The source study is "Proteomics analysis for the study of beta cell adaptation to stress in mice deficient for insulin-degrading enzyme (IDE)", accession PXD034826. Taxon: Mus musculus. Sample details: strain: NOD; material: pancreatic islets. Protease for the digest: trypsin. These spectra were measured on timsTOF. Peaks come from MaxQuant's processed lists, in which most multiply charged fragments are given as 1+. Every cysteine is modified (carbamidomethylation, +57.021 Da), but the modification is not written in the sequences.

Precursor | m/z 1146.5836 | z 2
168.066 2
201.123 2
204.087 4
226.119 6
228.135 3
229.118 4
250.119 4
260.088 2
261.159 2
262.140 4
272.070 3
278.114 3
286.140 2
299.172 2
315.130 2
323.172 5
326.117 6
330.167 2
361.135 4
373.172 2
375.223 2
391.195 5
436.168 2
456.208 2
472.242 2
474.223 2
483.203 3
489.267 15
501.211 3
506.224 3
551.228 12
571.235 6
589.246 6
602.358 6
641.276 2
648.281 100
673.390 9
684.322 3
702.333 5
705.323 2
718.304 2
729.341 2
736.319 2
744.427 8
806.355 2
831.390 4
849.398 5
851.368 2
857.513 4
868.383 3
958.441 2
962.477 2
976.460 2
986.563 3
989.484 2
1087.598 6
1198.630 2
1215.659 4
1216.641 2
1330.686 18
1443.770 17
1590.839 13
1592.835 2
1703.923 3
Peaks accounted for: 1330.686 (y12), 1443.770 (y13), 489.267 (y4), 1590.839 (y14), 673.390 (y6), 744.427 (y7), 589.246 (b6), 571.235 (b6-H2O), 1087.598 (y10), 602.358 (y5), 702.333 (b7), 849.398 (b8), 831.390 (b8-H2O), 262.140 (y2), 361.135 (int(DTSG)), 229.118 (b2), 1215.659 (y11), 857.513 (y8), 684.322 (b7-H2O), 1703.923 (y15), 228.135 (int(IN)), 260.088 (int(SGD)), 1198.630 (y11-NH3), 474.223 (b5), 375.223 (y3), 456.208 (b5-H2O), 201.123 (a2), 472.242 (y4-NH3), 286.140 (int(GDL)), 373.172 (int(SGDL)), 962.477 (b9), 330.167 (b3), 261.159 (int(LF)), 299.172 (int(AIN))
Match: LDTSGDLFLDQTELAAINLDK (0.99)
Mass error: -0.3 ppm | Explained intensity: 47% | Bonds covered: 16 of 20 | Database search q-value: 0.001 | Protein's organism: Mus musculus